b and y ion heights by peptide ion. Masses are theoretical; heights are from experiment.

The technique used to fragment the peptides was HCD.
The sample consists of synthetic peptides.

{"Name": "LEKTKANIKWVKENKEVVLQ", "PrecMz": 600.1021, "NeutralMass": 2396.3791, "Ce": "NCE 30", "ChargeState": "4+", "Mz": [147.076, 243.134, 260.160, 371.229, 449.771, 472.277, 480.629, 513.819, 523.643, 587.340, 600.012, 604.356, 606.859, 642.711, 647.370, 656.393, 671.409, 676.393, 680.393, 686.385, 713.416, 719.091, 720.440, 750.433, 751.111, 762.106, 784.962, 785.452, 829.478, 841.983, 898.536, 906.031, 963.562, 970.552, 1020.086, 1026.631, 1069.620], "rel": [85, 47, 33, 4, 2, 5, 2, 23, 2, 2, 11, 7, 14, 4, 21, 23, 21, 9, 60, 4, 100, 15, 8, 10, 63, 3, 4, 11, 2, 3, 11, 5, 2, 5, 10, 3, 5], "ion": ["y1", "b2", "y2", "b3", "b8^2+", "b4", "b12^3+", "b9^2+", "b13^3+", "y5", "y15^3+", "b15^3+", "b10^2+", "y16^3+", "b16^3+", "b11^2+", "b6", "y17^3+", "b17^3+", "y11^2+", "b18^3+", "y18^3+", "b12^2+", "y12^2+", "b19^3+", "y19^3+", "b13^2+", "b7", "y7", "b14^2+", "b8", "b15^2+", "y16^2+", "b16^2+", "b17^2+", "b9", "b18^2+"]}

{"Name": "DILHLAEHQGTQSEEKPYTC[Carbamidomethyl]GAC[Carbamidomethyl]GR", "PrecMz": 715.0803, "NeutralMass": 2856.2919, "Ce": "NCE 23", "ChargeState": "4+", "Mz": [529.275, 755.992, 793.687, 839.373, 900.886], "rel": [100, 100, 100, 100, 100], "ion": ["b9^2+", "y20^3+", "y21^3+", "y22^3+", "y16^2+"]}

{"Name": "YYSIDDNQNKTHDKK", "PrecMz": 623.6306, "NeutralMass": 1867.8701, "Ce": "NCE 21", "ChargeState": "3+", "Mz": [275.208, 327.134, 414.166, 556.794, 614.307, 671.821, 728.363, 771.879, 797.842, 853.411, 861.890], "rel": [3, 20, 3, 1, 3, 9, 7, 100, 5, 12, 1], "ion": ["y2", "b2", "b3", "y9^2+", "y10^2+", "y11^2+", "y12^2+", "y13^2+", "b13^2+", "y14^2+", "b14^2+"]}

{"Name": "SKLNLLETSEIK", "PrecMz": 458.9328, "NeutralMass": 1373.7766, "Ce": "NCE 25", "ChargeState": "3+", "Mz": [147.113, 216.134, 260.197, 278.676, 289.163, 329.218, 335.218, 389.239, 410.227, 443.261, 450.263, 476.271, 556.345, 558.301, 577.319, 669.429, 706.362, 798.472, 819.446], "rel": [9, 5, 14, 4, 4, 2, 2, 2, 2, 17, 2, 15, 91, 2, 46, 12, 100, 3, 8], "ion": ["y1", "b2", "y2", "b5^2+", "y5^2+", "b3", "b6^2+", "y3", "y7^2+", "b4", "b8^2+", "y4", "b5", "b10^2+", "y5", "b6", "y6", "b7", "y7"]}

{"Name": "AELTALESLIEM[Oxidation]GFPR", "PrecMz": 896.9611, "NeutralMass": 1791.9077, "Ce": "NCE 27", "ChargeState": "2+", "Mz": [175.119, 201.087, 272.172, 314.171, 415.219, 419.240, 476.262, 486.256, 599.340, 623.297, 654.337, 728.383, 740.379, 752.340, 796.921, 815.415, 865.424, 928.499, 978.508, 1041.583, 1065.540, 1170.625, 1194.582, 1307.666, 1317.661, 1374.682, 1378.703, 1479.751, 1521.750, 1592.835], "rel": [7, 33, 90, 26, 30, 14, 26, 36, 24, 25, 3, 19, 2, 67, 3, 13, 79, 10, 36, 7, 98, 3, 100, 66, 3, 3, 34, 19, 3, 2], "ion": ["y1", "b2", "y2", "b3", "b4", "y3", "y4", "b5", "b6", "y5", "y11^2+", "b7", "y13^2+", "y6", "y14^2+", "b8", "y7", "b9", "y8", "b10", "y9", "b11", "y10", "y11", "b12", "b13", "y12", "y13", "b14", "y14"]}

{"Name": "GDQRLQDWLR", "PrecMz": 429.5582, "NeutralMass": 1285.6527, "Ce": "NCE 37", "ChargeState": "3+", "Mz": [173.056, 175.119, 229.111, 288.203, 301.114, 457.215, 474.282, 493.780, 557.809, 570.299, 589.309, 615.323, 698.358, 717.368, 830.452], "rel": [27, 86, 5, 50, 2, 25, 100, 18, 33, 5, 48, 1, 2, 13, 11], "ion": ["b2", "y1", "b4^2+", "y2", "b3", "b4", "y3", "y7^2+", "y8^2+", "b5", "y4", "y9^2+", "b6", "y5", "y6"]}

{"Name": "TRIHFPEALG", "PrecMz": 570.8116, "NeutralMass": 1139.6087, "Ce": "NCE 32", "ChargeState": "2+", "Mz": [189.123, 258.156, 260.160, 328.187, 371.240, 376.714, 441.235, 476.754, 486.256, 508.299, 533.296, 633.324, 655.367, 881.463, 952.500], "rel": [13, 2, 3, 14, 2, 10, 79, 100, 15, 35, 6, 3, 76, 21, 34], "ion": ["y2", "b2", "y3", "b5^2+", "b3", "b6^2+", "b7^2+", "b8^2+", "y5", "b4", "b9^2+", "y6", "b5", "b7", "b8"]}

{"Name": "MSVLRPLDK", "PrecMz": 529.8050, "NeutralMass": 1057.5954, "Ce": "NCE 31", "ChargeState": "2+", "Mz": [147.113, 219.080, 262.140, 318.148, 371.235, 375.224, 420.769, 431.232, 456.752, 464.285, 472.277, 587.333, 628.378, 741.462, 797.470, 840.530, 912.497, 927.562], "rel": [32, 38, 20, 14, 3, 3, 31, 1, 2, 53, 24, 24, 27, 64, 16, 60, 49, 100], "ion": ["y1", "b2", "y2", "b3", "y6^2+", "y3", "y7^2+", "b4", "b8^2+", "y8^2+", "y4", "b5", "y5", "y6", "b7", "y7", "b8", "y8"]}

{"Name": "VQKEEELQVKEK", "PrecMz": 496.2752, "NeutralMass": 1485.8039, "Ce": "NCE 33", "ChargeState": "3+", "Mz": [147.113, 228.134, 252.163, 276.155, 316.192, 356.229, 372.182, 372.734, 404.250, 428.724, 437.256, 485.272, 501.777, 503.319, 566.298, 630.346, 631.377, 670.856, 694.375, 743.357, 856.441, 873.504, 1002.547, 1131.589], "rel": [20, 41, 3, 28, 4, 3, 7, 15, 35, 4, 5, 12, 4, 49, 14, 100, 40, 2, 14, 17, 11, 8, 9, 13], "ion": ["y1", "b2", "y4^2+", "y2", "y5^2+", "b3", "b6^2+", "y6^2+", "y3", "b7^2+", "y7^2+", "b4", "y8^2+", "y4", "y9^2+", "y10^2+", "y5", "b11^2+", "y11^2+", "b6", "b7", "y7", "y8", "y9"]}

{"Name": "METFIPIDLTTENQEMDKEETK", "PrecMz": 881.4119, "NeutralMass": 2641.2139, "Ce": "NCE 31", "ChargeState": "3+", "Mz": [147.113, 248.160, 261.090, 362.138, 377.203, 506.246, 509.206, 622.291, 634.341, 749.368, 791.849, 848.391, 880.408, 905.904, 962.446, 1009.451, 1010.973, 1067.515, 1137.509, 1141.049, 1191.573, 1251.552, 1380.595, 1481.642, 1582.690, 1695.774, 1810.801], "rel": [9, 10, 35, 26, 3, 7, 8, 5, 12, 7, 6, 8, 6, 11, 8, 6, 100, 13, 3, 4, 6, 9, 5, 10, 10, 4, 4], "ion": ["y1", "y2", "b2", "b3", "y3", "y4", "b4", "b5", "y5", "y6", "y13^2+", "y14^2+", "y7", "y15^2+", "y16^2+", "y8", "y17^2+", "y18^2+", "y9", "y19^2+", "y20^2+", "y10", "y11", "y12", "y13", "y14", "y15"]}

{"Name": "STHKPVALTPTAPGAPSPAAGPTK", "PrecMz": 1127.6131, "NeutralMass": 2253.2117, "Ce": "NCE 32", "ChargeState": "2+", "Mz": [147.113, 326.146, 345.213, 402.235, 454.241, 473.272, 544.309, 551.294, 641.362, 650.362, 651.364, 660.351, 721.399, 728.394, 807.436, 825.446, 834.483, 896.484, 900.996, 935.531, 953.505, 955.510, 965.044, 1032.584, 1033.573, 1050.558, 1121.595, 1133.631, 1204.668, 1222.643, 1319.695, 1420.743, 1429.780, 1533.827, 1604.864, 1613.865, 1703.933, 1781.954, 1800.985, 1852.992, 1910.013], "rel": [2, 67, 16, 35, 100, 20, 2, 5, 39, 15, 4, 1, 13, 4, 5, 55, 23, 7, 2, 29, 5, 1, 10, 4, 6, 69, 12, 2, 14, 3, 60, 19, 6, 9, 7, 2, 2, 2, 35, 2, 1], "ion": ["y1", "b3", "y3", "y4", "b4", "y5", "y6", "b5", "y7", "b6", "b13^2+", "y15^2+", "b7", "y8", "b17^2+", "y9", "b8", "y10", "y20^2+", "b9", "y11", "b21^2+", "y21^2+", "b10", "y22^2+", "y12", "y13", "b11", "b12", "y14", "y15", "y16", "b15", "y17", "y18", "b17", "y19", "b19", "y20", "b20", "b21"]}

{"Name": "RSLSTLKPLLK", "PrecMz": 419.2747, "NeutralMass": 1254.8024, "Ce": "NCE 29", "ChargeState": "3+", "Mz": [147.113, 235.670, 244.140, 260.197, 299.718, 356.260, 357.224, 373.281, 406.784, 442.272, 444.257, 470.334, 498.814, 545.304, 555.356, 598.429, 658.388, 711.513, 812.560], "rel": [52, 15, 5, 27, 5, 5, 18, 8, 5, 18, 22, 100, 43, 50, 18, 27, 62, 8, 2], "ion": ["y1", "y4^2+", "b2", "y2", "y5^2+", "y6^2+", "b3", "y3", "y7^2+", "b8^2+", "b4", "y4", "b9^2+", "b5", "b10^2+", "y5", "b6", "y6", "y7"]}

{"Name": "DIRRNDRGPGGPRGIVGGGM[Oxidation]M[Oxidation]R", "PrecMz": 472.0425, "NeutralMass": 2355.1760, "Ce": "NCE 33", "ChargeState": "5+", "Mz": [175.119, 271.164, 292.120, 309.502, 322.154, 328.509, 385.699, 398.874, 502.266, 526.211, 539.961, 572.984, 591.991, 610.998, 630.005, 640.254, 679.017], "rel": [38, 12, 12, 6, 25, 6, 25, 12, 19, 6, 31, 25, 38, 31, 100, 19, 6], "ion": ["y1", "b4^2+", "y5^2+", "b7^3+", "y2", "b8^3+", "b6^2+", "b11^3+", "b14^3+", "y4", "b15^3+", "b16^3+", "b17^3+", "b18^3+", "b19^3+", "y6", "b20^3+"]}